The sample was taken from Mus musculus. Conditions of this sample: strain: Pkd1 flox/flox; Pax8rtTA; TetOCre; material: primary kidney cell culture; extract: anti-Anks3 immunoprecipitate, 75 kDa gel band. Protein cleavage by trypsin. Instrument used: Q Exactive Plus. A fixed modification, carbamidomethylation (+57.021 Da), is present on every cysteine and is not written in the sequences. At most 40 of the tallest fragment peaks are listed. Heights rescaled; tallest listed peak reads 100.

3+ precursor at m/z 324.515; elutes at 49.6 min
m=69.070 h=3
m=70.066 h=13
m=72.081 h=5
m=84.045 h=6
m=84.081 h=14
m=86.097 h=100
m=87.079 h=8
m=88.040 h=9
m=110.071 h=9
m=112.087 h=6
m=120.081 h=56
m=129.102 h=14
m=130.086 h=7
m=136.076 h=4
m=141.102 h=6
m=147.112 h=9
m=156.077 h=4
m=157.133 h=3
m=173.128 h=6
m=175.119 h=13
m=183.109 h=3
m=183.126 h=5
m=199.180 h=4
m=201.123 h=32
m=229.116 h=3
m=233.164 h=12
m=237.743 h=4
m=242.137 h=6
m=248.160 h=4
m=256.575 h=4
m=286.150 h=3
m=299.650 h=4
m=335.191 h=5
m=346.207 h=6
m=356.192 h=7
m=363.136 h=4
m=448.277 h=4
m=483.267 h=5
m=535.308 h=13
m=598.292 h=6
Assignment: FILDHGAAK (99%)
Mods: none | Matched intensity: 70% | Bond coverage: 5 of 8 | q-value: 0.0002 | Protein's organism: Mus musculus | Termini: one end was not made by the enzyme
Matched peaks: 147.112 is y1 | 346.207 is y4 | 483.267 is y5 | 242.137 is y5++ | 598.292 is y6 | 299.650 is y6++ | 356.192 is y7++ | 129.102 is y1-H2O | 130.086 is y1-NH3 | 201.123 is y2-NH3 | 233.164 is a2 | 229.116 is int(LD) | 84.081 is imm(K-NH3) | 86.097 is imm(L/I) | 88.040 is imm(D) | 110.071 is imm(H) | 120.081 is imm(F)